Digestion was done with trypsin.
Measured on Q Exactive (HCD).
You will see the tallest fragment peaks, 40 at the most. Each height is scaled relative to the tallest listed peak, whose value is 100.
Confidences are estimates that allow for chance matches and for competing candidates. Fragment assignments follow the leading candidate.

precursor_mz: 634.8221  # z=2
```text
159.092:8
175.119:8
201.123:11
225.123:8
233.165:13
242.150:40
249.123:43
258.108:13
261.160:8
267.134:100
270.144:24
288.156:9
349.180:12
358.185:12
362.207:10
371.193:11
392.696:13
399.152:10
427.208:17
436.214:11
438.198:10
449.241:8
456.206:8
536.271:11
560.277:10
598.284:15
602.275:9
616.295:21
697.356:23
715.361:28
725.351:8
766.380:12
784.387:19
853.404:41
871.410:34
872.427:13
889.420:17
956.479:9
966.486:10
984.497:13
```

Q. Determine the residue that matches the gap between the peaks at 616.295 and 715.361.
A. Measured gap 99.066 versus residue mass 99.068: a match to valine (V).

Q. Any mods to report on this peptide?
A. No modifications to list.

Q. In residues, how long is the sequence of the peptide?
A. Residue count: 12.

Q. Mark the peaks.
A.
201.123  internal SL
225.123  b2-NH3
233.165  internal LF-CO
242.150  b2
249.123  y2-H2O
258.108  internal QE
261.160  internal LF
267.134  y2
270.144  internal TSV-H2O
288.156  internal TSV
362.207  y3-H2O
371.193  b3
449.241  y4-H2O
536.271  y5-H2O
598.284  b6-H2O
616.295  b6
697.356  b7-H2O
715.361  b7
784.387  b8-H2O
871.410  b9-H2O
889.420  b9
984.497  b10-H2O

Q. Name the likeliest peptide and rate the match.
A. IQEGTSVSSLFT [0.99]

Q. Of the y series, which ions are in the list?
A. y2.

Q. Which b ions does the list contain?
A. b2, b3, b6, b7 and b9.

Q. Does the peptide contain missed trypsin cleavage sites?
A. None were missed.

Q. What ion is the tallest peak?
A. The peak at m/z 267.134 is y2: the last 2 residues (FT), charge 1+.